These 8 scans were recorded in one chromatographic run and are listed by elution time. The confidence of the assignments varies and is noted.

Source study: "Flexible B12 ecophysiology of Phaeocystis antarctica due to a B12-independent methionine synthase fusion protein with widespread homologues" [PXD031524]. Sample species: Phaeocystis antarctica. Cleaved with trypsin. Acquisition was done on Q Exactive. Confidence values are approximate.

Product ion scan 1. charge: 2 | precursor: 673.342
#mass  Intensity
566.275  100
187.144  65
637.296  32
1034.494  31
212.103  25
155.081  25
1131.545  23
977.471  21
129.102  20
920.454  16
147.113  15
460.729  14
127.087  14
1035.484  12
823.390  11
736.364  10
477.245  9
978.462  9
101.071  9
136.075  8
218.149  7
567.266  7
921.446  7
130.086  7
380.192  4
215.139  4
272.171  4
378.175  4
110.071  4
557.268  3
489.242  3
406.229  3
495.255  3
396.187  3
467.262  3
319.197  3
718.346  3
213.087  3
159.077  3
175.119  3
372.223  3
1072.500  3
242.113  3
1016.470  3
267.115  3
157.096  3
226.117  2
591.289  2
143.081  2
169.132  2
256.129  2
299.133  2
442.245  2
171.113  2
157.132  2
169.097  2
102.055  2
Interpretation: TIPGGPSVAC(cam)STAK
Chance of being right: 99%
Monoisotopic mass: 1344.6708 Da
Precursor neutral mass: 1344.669 Da
Peaks accounted for:
147.113,y1
218.149,y2
319.197,y3
406.229,y4
637.296,y6
736.364,y7
823.390,y8
920.454,y9
460.729,y9++
977.471,y10
489.242,y10++
1034.494,y11
1131.545,y12
566.275,y12++
215.139,b2
129.102,y1-H2O
130.086,y1-NH3
718.346,y7-H2O
1016.470,y11-H2O
557.268,y12-H2O++
187.144,a2
127.087,internal-PG-CO
155.081,internal-PG
171.113,internal-VA
212.103,internal-PGG
242.113,internal-GPS
299.133,internal-GGPS
396.187,internal-PGGPS
495.255,internal-PGGPSV

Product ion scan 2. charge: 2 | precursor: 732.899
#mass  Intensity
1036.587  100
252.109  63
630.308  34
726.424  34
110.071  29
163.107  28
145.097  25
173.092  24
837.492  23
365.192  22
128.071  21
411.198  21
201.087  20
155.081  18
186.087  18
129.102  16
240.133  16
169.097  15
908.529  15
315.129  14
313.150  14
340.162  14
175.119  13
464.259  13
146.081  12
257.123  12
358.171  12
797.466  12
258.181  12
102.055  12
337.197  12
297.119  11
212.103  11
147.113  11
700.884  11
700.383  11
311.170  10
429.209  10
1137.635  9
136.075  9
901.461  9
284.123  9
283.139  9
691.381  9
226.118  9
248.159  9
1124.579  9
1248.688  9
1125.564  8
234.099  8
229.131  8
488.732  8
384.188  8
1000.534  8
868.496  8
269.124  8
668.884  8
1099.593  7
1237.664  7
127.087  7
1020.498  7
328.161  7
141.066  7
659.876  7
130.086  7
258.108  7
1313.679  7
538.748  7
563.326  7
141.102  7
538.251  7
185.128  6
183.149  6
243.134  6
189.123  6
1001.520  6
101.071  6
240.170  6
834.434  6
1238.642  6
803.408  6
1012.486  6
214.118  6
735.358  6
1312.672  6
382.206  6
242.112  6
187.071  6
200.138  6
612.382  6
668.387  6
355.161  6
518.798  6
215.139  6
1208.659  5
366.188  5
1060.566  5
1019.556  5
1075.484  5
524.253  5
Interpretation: GGAAATPAAAPGGVLGAR
Chance of being right: 90%
Monoisotopic mass: 1463.7845 Da
Precursor neutral mass: 1463.783 Da
Peaks accounted for:
175.119,y1
726.424,y8
797.466,y9
868.496,y10
1036.587,y12
518.798,y12++
1137.635,y13
186.087,b3
257.123,b4
328.161,b5
429.209,b6
229.131,y2-NH3
1019.556,y12-NH3
411.198,b6-H2O
212.103,internal-PGG
214.118,internal-AAA
226.118,internal-APG
240.133,internal-PAA
283.139,internal-APGG
311.170,internal-PAAA

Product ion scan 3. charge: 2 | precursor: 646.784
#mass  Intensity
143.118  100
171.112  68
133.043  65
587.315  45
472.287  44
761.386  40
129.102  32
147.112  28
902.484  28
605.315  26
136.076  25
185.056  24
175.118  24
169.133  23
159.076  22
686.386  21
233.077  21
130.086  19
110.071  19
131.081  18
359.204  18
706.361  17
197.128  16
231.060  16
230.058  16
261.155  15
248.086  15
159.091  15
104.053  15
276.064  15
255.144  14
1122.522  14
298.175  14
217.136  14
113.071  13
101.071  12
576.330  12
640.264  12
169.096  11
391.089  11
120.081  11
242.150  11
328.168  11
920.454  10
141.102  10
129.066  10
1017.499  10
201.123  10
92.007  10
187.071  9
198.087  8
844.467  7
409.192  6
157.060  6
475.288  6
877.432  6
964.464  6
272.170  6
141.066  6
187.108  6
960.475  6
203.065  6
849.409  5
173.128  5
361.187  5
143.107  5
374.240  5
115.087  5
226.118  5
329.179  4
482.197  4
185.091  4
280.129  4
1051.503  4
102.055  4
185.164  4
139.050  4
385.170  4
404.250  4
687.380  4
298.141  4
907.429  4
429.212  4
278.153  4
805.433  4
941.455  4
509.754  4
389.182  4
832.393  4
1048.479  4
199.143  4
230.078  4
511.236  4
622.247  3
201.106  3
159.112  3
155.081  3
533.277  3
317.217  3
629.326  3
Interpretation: C(cam)DPAGYYVGYK
Chance of being right: 90%
Monoisotopic mass: 1291.5543 Da
Precursor neutral mass: 1291.553 Da
Peaks accounted for:
147.112,y1
629.326,y5
849.409,y7
920.454,y8
1017.499,y9
276.064,b2
129.102,y1-H2O
130.086,y1-NH3
832.393,y7-NH3
133.043,a1
136.076,imm(Y)
Likely also present: GTGGEHTPIGADGTVDISPR (3+, m/z 646.32): b2 159.076, y1 175.118, y2 272.170, y3 359.204, y4 472.287, y5 587.315, b7 640.264, b10 907.429

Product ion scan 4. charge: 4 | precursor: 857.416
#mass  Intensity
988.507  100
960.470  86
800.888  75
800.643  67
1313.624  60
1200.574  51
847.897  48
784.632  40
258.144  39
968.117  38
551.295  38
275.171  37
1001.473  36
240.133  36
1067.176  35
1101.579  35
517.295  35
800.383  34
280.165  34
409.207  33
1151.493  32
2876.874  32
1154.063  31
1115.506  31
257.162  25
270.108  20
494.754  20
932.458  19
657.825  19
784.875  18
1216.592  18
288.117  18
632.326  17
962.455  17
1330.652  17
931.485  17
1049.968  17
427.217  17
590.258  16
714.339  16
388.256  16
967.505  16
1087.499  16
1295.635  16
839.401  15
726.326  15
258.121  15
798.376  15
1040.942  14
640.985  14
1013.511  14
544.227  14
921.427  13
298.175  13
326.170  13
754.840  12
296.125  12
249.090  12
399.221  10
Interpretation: IDPTVTM(ox)M(ox)TVEEKPDITYNDIGGNKDEIQK
Chance of being right: 90%
Monoisotopic mass: 3425.6218 Da
Precursor neutral mass: 3425.635 Da
Peaks accounted for:
275.171,y2
388.256,y3
517.295,y4
632.326,y5
931.485,y8
988.507,y9
494.754,y9++
1101.579,y10
551.295,y10++
1330.652,y12
960.470,y17++
800.383,y28++++
326.170,b3
427.217,b4
932.458,b25+++
257.162,y2-H2O
258.144,y2-NH3
1313.624,y12-NH3
409.207,b4-H2O
298.175,a3
399.221,a4

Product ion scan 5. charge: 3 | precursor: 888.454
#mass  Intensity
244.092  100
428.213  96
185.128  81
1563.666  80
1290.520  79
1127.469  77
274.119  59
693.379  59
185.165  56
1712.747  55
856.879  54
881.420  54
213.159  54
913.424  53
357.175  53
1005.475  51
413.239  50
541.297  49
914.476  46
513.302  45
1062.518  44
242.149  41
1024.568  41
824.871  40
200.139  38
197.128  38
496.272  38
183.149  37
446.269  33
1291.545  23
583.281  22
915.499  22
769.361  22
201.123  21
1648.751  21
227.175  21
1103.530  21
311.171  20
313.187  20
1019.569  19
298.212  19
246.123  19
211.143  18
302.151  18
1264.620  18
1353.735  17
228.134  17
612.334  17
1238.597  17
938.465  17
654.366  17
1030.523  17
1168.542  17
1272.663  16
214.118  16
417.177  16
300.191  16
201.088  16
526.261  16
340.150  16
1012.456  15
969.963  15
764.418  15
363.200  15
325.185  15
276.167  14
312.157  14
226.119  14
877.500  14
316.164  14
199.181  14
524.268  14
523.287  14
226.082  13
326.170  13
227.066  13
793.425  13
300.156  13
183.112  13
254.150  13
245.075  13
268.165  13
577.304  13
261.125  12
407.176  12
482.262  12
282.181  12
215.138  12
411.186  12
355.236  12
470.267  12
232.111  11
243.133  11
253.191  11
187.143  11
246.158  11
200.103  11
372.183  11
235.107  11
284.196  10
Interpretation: ALQDIIAILGM(ox)DELSEDDKMTVAR
Chance of being right: 90%
Monoisotopic mass: 2662.3194 Da
Precursor neutral mass: 2662.340 Da
Peaks accounted for:
246.158,y2
446.269,y4
577.304,y5
1264.620,y11
1712.747,y15
856.879,y15++
913.424,y16++
969.963,y17++
1005.475,y18++
185.128,b2
313.187,b3
428.213,b4
541.297,b5
1648.751,y15-CH4SO
881.420,y16-CH4SO++
411.186,b4-NH3
523.287,b5-H2O
524.268,b5-NH3
513.302,a5
284.196,internal-ILG
298.212,internal-IIA
355.236,internal-AILG
357.175,internal-LQD
413.239,internal-DIIA

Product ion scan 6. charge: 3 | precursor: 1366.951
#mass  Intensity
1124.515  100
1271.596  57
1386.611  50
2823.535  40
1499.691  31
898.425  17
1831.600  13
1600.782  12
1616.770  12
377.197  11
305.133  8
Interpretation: SLGQNPTEAELQDMINEVDADGNGTIDFPEFC(cam)TLMAR
Chance of being right: 60%
Precursor neutral mass: 4097.831 Da
Peaks accounted for:
377.197,y3
1124.515,y9
1271.596,y10
1386.611,y11
1499.691,y12
898.425,b9

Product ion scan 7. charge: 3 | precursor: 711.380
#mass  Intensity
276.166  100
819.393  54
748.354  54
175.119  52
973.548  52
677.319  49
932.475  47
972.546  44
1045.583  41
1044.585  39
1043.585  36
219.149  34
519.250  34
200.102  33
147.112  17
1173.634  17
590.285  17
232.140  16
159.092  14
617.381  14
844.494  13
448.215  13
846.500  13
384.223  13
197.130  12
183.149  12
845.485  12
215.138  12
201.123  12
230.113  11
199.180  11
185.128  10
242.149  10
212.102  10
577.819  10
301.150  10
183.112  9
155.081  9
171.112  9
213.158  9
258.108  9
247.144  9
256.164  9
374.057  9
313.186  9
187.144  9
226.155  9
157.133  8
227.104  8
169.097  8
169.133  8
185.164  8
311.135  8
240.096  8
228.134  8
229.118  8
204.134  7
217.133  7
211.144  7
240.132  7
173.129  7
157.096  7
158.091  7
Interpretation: STLTDSLVAAAGIIAASAAGDTR
Chance of being right: 98%
Monoisotopic mass: 2131.1121 Da
Precursor neutral mass: 2131.118 Da
Peaks accounted for:
175.119,y1
276.166,y2
448.215,y4
519.250,y5
590.285,y6
677.319,y7
748.354,y8
819.393,y9
932.475,y10
1173.634,y13
158.091,y1-NH3
157.133,internal-IA-CO
171.112,internal-VA
173.129,internal-SL-CO
183.112,internal-SL-H2O
185.128,internal-IA
185.164,internal-LV-CO
187.144,internal-TL-CO
197.130,internal-TL-H2O
200.102,internal-AAG
201.123,internal-SL
212.102,internal-AAS-H2O
213.158,internal-LV
215.138,internal-TL
230.113,internal-AAS
242.149,internal-VAA
256.164,internal-IAA
301.150,internal-AASA
313.186,internal-VAAA

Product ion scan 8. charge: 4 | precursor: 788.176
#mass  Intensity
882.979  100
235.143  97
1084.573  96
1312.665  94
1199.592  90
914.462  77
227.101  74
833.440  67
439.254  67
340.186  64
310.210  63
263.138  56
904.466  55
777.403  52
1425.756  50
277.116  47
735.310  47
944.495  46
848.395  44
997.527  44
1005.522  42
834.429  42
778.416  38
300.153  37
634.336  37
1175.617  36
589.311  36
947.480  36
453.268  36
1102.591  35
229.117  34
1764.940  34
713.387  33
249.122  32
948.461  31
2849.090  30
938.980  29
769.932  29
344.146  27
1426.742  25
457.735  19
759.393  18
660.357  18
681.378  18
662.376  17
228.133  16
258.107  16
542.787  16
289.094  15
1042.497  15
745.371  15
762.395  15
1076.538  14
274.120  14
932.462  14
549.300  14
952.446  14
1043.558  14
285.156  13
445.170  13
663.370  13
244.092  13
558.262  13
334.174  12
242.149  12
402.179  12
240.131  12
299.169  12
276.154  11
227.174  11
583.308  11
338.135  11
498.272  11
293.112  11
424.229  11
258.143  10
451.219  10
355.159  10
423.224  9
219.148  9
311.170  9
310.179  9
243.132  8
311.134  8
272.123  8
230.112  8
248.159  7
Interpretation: IC(cam)QEFGLVPIVEPEILIDGIHDITTTAR
Chance of being right: 90%
Monoisotopic mass: 3148.6478 Da
Precursor neutral mass: 3148.675 Da
Peaks accounted for:
549.300,y5
662.376,y6
777.403,y7
914.462,y8
457.735,y8++
1084.573,y10
542.787,y10++
1199.592,y11
1312.665,y12
1425.756,y13
713.387,y13++
769.932,y14++
1764.940,y16
882.979,y16++
947.480,y17++
274.120,b2
402.179,b3
735.310,b6
848.395,b7
759.393,y7-H2O
938.980,y17-NH3++
310.210,internal-LVP
340.186,internal-PEI
439.254,internal-PIVE
453.268,internal-PEIL
681.378,internal-PEILID